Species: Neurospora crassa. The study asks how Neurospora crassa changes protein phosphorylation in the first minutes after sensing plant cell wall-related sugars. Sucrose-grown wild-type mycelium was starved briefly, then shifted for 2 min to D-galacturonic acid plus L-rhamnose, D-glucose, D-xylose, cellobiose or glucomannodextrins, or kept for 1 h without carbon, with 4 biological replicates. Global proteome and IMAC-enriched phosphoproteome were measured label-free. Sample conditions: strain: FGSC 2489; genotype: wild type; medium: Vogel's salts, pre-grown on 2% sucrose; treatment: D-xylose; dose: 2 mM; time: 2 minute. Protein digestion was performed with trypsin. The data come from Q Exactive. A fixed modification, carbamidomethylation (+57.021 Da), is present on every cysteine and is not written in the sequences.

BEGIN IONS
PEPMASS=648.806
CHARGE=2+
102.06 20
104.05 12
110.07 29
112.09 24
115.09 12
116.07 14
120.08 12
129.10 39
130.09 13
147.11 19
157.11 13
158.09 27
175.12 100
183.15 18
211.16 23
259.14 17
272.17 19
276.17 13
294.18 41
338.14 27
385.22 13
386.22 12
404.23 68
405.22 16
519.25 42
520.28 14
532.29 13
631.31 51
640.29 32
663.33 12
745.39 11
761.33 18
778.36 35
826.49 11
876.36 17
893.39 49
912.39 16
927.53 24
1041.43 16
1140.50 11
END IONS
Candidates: {"RVEFMDDQTR": "99%"}
Share of listed intensity explained: 61%; Backbone bonds with an ion: 9 of 9; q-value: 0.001
Annotation: Imm-E (102.06) | Imm-M (104.05) | Imm-R-NH3 (112.09) | Imm-F (120.08) | y1-H2O (157.11) | y1-NH3 (158.09) | y1 (175.12) | y2-NH3 (259.14) | y2 (276.17) | b3 (385.22) | y3-H2O (386.22) | y3 (404.23) | y4 (519.25) | b4 (532.29) | parent-NH3++ (640.29) | b5 (663.33) | b6-NH3 (761.33) | b6 (778.36) | b7-NH3 (876.36) | b7 (893.39) | y7 (912.39) | y8 (1041.43) | y9 (1140.50)